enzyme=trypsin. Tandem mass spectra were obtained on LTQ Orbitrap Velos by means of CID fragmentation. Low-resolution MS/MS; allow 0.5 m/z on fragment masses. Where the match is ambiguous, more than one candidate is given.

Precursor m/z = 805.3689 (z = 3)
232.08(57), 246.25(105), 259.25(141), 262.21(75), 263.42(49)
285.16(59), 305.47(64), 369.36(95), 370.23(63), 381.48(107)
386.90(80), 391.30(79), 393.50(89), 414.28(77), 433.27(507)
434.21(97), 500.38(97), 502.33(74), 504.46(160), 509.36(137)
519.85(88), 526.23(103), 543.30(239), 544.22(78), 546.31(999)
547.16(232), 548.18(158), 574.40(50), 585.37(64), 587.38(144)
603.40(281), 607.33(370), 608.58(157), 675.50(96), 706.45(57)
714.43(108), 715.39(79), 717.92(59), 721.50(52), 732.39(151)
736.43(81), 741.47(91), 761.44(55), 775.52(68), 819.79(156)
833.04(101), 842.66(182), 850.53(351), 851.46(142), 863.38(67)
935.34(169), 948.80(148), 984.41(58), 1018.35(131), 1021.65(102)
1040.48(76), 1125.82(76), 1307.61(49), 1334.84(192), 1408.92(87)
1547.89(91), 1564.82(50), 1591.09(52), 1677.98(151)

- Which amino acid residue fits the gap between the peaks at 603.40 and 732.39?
  gap=128.99; residue=glutamate (E); residue mass=129.04

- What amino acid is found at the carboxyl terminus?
  Arginine [R].

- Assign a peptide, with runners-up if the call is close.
  1. (+42.01)-M(+15.99)ENLGESPTDK(+304.21)GGESEESR [0.99]

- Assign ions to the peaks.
  - y2+, 262.21
- y3+, 391.30
- y5+, 607.33
- y6+, 736.43
- y8+, 850.53
- y15++, 935.34
- b3+, 433.27
- b4+, 546.31
- b5+, 603.40
- b6+, 732.39
- b9++, 509.36
- b11+, 1564.82
- y4-H2O+, 502.33
- y7-H2O+, 775.52
- y13-H2O++, 833.04
- b5-H2O+, 585.37
- b6-H2O+, 714.43
- b9-H2O++ or y11+++, 500.38
- b3+ M+1, 434.21
- b4+ M+1, 547.16
- y8+ M+1, 851.46